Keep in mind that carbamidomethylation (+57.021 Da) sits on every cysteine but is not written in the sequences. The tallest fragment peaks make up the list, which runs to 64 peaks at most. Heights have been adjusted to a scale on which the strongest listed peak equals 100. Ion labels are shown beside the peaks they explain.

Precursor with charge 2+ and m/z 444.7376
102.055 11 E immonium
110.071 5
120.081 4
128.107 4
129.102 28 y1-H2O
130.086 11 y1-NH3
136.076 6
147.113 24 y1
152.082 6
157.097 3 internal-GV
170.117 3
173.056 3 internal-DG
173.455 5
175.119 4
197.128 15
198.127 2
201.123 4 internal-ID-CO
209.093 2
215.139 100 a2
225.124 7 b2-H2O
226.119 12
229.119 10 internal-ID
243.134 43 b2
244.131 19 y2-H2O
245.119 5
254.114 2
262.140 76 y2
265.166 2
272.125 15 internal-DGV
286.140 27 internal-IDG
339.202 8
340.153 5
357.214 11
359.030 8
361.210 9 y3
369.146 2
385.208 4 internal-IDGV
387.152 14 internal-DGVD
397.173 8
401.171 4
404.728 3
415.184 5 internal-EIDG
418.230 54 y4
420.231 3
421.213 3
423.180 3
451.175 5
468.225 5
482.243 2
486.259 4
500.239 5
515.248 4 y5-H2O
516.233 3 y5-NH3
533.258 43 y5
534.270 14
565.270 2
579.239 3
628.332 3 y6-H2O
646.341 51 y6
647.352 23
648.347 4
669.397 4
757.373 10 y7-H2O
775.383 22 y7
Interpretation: LEIDGVDK
Match probability: 0.50
Competing matches: IEIDGVDK 0.50
The I/L forms fit the peaks equally well.

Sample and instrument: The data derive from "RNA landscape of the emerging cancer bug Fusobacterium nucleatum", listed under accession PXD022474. The biological material was derived from Fusobacterium nucleatum subsp. nucleatum ATCC 23726. The study maps the RNA landscape of Fusobacterium nucleatum and tests the regulatory sRNA FoxI by proteomics. Total protein or outer membrane fractions were analysed from bacteria carrying an empty vector, a FoxI overexpression plasmid, or a plasmid expressing the mutant FoxI-3C, with a gel region of interest analysed. Sample details: strain: ATCC 23726. Cleavage enzyme: trypsin. Tandem mass spectra were obtained on Orbitrap Fusion by means of HCD fragmentation.